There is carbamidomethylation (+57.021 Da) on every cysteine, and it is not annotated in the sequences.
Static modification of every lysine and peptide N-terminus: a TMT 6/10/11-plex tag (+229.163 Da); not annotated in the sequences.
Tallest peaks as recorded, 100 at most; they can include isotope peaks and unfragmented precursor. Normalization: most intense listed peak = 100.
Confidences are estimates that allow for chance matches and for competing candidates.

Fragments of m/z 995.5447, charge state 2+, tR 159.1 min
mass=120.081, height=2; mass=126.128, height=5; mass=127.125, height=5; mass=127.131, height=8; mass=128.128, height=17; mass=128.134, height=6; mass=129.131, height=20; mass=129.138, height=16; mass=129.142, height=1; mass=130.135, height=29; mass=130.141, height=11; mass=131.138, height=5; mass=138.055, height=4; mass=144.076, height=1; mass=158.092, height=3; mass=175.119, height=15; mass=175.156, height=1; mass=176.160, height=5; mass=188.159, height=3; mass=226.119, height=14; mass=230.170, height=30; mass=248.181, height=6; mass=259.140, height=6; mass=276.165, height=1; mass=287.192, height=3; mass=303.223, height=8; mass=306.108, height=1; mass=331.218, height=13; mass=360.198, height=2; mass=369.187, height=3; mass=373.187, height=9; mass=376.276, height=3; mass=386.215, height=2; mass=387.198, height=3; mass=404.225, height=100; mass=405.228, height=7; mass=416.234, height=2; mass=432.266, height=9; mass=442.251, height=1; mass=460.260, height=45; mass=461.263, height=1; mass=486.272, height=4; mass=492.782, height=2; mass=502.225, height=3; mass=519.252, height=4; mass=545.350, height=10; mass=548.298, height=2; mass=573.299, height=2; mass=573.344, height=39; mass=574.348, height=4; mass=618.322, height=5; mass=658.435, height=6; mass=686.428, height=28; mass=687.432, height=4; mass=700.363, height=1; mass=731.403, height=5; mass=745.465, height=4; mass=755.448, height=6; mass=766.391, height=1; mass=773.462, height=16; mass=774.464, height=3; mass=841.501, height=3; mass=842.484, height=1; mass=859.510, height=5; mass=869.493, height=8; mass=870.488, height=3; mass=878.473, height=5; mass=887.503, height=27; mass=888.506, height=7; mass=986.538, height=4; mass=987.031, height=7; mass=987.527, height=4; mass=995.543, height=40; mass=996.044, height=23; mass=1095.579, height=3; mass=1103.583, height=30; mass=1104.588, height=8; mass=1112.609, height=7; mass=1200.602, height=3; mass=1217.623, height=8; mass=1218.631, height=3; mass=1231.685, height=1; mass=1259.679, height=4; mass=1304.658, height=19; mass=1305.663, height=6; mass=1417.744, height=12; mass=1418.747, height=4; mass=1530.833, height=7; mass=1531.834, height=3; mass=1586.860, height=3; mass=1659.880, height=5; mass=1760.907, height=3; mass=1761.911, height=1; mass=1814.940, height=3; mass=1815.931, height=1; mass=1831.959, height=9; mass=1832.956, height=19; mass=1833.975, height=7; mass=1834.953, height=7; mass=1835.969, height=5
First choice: TELLSNPQFIVDGATR
P(correct): 0.99
Lower-ranked matches: n/a
Precursor mass error: +0.7 ppm
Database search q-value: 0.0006
Protein: Calpain-1 catalytic subunit (CAPN1, P07384)
Location: 89-104
Organism: Homo sapiens
Specificity: one end was not made by the enzyme
Stretches of unproven order: P7-Q8, G13-A14
Peak annotations:
mz,ion
175.12,y1
276.17,y2
404.23,y4
519.25,y5
618.32,y6
731.40,y7
878.47,y8
1103.58,y10
1217.62,y11
1304.66,y12
1417.74,y13
1530.83,y14
1659.88,y15
331.22,b1
460.26,b2
573.34,b3
686.43,b4
773.46,b5
887.50,b6
1112.61,b8
1259.68,b9
1586.86,b12
158.09,y1-NH3
259.14,y2-NH3
386.22,y4-H2O
387.20,y4-NH3
502.23,y5-NH3
1200.60,y11-NH3
700.36,y13-H2O 2+
442.25,b2-H2O
755.45,b5-H2O
869.49,b6-H2O
1095.58,b8-NH3
303.22,a1
432.27,a2
545.35,a3
658.44,a4
745.47,a5
859.51,a6
1231.69,a9
986.54,p-H2O 2+
987.03,p-NH3 2+
995.54,p 2+
226.12,int(PQ)
373.19,int(PQF)
486.27,int(PQFI)
120.08,imm. F
230.17,whole tag
126.13,reporter ion
127.13,reporter ion
127.13,reporter ion
128.13,reporter ion
128.13,reporter ion
129.13,reporter ion
129.14,reporter ion
129.14,reporter ion
130.14,reporter ion
130.14,reporter ion
131.14,reporter ion
405.23,y4 isotope
461.26,b2 isotope
574.35,b3 isotope
687.43,b4 isotope
774.46,b5 isotope
888.51,b6 isotope
987.53,p-NH3 2+ isotope
996.04,p 2+ isotope
1104.59,y10 isotope
1218.63,y11 isotope
1305.66,y12 isotope
1418.75,y13 isotope
1531.83,y14 isotope

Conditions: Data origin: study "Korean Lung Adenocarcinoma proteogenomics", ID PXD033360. The sample analysed here came from Homo sapiens. The sample: material: lung tissue; clinical group: never-smoker lung adenocarcinoma without EGFR or ALK alteration; extract: tryptic peptides, high-pH reversed-phase fraction, global proteome; fraction: 2. The protease used was trypsin. The mass spectrometer used was Q Exactive, with HCD as the fragmentation method.